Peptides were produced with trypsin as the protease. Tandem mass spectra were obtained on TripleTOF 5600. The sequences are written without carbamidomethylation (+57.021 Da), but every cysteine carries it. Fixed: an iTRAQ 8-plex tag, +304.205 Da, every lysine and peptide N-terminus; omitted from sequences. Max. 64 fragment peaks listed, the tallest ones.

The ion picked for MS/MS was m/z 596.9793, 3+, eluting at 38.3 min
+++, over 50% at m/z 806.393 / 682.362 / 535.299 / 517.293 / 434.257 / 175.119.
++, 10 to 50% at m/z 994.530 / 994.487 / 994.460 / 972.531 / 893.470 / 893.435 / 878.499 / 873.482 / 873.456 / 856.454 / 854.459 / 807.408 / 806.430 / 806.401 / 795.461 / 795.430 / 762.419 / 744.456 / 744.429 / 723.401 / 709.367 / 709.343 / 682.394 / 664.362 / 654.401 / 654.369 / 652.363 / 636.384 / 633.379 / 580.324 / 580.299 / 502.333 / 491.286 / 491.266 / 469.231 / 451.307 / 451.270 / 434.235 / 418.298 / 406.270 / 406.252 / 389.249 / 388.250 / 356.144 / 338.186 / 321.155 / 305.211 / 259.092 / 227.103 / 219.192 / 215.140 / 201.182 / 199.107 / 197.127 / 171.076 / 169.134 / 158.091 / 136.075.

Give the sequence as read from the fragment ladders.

The precursor is at m/z 596.9793, its charge is 3+, and its neutral mass is 1787.916 Da.

y series, read from the C-terminus, beginning at water plus a proton (19.018):
y1 175.119: +156.101 = R
y2 338.186: +163.067 = Y
y3 451.270: +113.084 = L/I
y4 580.299: +129.029 = E
y5 709.343: +129.044 = E
y6 806.401: +97.058 = P
y7 893.435: +87.034 = S
y8 994.487: +101.052 = T
Gap between the last y ion and the whole peptide (MH+): 794.44 = a gap that this step does not resolve

b series, reading in from the N-terminus, initial value a proton (1.007):
b1 434.257: +433.250 = E with the terminal +304.21
b2 535.299: +101.042 = T
b3 682.362: +147.063 = F
b4 795.461: +113.099 = L/I

The match is ETFLTSPEELYR (calculated mass 1787.925 Da). Caveat: nothing in these steps tells L from I.

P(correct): 99%
Peak annotations: 136.075 = imm. Y; 158.091 = y1-NH3; 175.119 = y1; 197.127 = internal-LT-H2O; 199.107 = internal-PE-CO; 215.140 = internal-LT; 227.103 = internal-PE; 259.092 = internal-EE; 305.211 = tag ion; 321.155 = y2-NH3; 338.186 = y2; 356.144 = internal-PEE; 406.252 = a1; 434.235 = y3-NH3; 434.257 = b1; 451.270 = y3; 469.231 = internal-PEEL; 517.293 = b2-H2O; 535.299 = b2; 580.299 = y4; 654.369 = a3; 664.362 = b3-H2O; 682.362 = b3; 709.343 = y5; 795.461 = b4; 806.401 = y6; 878.499 = b5-H2O; 893.435 = y7; 994.487 = y8